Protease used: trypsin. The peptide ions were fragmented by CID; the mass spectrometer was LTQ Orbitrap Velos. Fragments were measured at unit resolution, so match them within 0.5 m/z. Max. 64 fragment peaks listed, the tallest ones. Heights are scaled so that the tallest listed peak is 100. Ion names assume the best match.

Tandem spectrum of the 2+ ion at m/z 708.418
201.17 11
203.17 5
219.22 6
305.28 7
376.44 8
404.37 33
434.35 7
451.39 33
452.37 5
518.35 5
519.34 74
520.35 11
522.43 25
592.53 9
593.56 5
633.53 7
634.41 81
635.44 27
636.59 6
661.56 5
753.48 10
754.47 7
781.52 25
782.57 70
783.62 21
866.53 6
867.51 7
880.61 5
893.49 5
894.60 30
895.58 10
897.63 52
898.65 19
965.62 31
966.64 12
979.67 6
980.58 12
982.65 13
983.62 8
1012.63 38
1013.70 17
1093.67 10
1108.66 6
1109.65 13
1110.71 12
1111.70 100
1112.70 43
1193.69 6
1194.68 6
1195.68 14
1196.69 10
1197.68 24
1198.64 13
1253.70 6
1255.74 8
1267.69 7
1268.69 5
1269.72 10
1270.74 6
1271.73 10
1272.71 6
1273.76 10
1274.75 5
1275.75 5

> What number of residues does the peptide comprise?
7 amino acid residues.

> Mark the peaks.
376.44 [a1], 404.37 [b1], 434.35 [y1-NH3], 451.39 [y1], 452.37 [y1 M+1], 519.34 [b2], 520.35 [b2 M+1], 522.43 [y2], 634.41 [b3], 753.48 [a4], 781.52 [b4], 782.57 [y4], 783.62 [y4 M+1], 866.53 [a5], 880.61 [y5-NH3], 894.60 [b5], 895.58 [b5 M+1], 897.63 [y5], 898.65 [y5 M+1], 965.62 [b6], 966.64 [b6 M+1], 1012.63 [y6], 1013.70 [y6 M+1]

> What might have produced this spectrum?
(itraq8)-VDDFLAK(itraq8)
Estimated confidence: confident

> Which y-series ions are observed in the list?
y1, y2, y4, y5 and y6.